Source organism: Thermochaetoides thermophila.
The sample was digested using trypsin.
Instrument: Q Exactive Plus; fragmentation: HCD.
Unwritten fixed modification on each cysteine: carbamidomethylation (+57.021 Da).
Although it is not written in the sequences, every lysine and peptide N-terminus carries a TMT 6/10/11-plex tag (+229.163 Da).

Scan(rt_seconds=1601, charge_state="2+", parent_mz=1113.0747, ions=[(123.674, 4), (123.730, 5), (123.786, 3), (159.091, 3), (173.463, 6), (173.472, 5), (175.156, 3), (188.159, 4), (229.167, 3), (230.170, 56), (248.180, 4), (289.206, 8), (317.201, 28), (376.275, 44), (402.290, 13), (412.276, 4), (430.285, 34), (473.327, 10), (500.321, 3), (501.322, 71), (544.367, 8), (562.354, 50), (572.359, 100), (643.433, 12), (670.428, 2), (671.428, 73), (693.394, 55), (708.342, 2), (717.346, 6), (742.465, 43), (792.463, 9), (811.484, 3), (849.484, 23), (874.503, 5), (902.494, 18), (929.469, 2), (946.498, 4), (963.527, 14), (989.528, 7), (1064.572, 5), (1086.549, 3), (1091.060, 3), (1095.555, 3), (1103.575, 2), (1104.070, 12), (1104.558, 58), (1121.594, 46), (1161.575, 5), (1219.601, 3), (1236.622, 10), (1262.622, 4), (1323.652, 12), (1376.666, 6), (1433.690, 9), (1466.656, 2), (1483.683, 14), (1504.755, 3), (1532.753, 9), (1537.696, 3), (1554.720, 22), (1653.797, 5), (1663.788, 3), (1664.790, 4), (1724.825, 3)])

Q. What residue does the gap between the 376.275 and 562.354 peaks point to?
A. The separation is 186.079, consistent with tryptophan (W) at residue mass 186.079.

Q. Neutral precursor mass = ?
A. Taking the proton mass 1.00728 off the m/z and then multiplying by 2 gives 2224.135 Da.

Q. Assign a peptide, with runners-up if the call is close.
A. SLAAVACSDGTNGVMWK (secure, 99%)

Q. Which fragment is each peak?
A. immonium W (159.091); intact tag (230.170); a1 (289.206); b1 (317.201); y1 (376.275); a2 (402.290); b2-H2O (412.276); b2 (430.285); a3 (473.327); b3 (501.322); a4 (544.367); y2 (562.354); b4 (572.359); a5 (643.433); b5 (671.428); y3 (693.394); b6 (742.465); y4 (792.463); y5 (849.484); a7 (874.503); b7 (902.494); y6-NH3 (946.498); y6 (963.527); b8 (989.528); y7 (1064.572); b9-H2O (1086.549); y8-H2O (1103.575); prec-H2O^2 (1104.070); b9 (1104.558); y8 (1121.594); b10 (1161.575); y9-NH3 (1219.601); y9 (1236.622); b11 (1262.622); y10 (1323.652); b12 (1376.666); b13 (1433.690); y11-NH3 (1466.656); y11 (1483.683); a14 (1504.755); b14 (1532.753); y12-NH3 (1537.696); y12 (1554.720); y13 (1653.797); b15 (1663.788); b15 13C (1664.790); y14 (1724.825)

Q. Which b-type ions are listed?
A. b1, b2, b3, b4, b5, b6, b7, b8, b9, b10, b11, b12, b13, b14 and b15.

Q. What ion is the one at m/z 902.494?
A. That peak, m/z 902.494, is b7: the first 7 residues (SLAAVAC), charge 1+.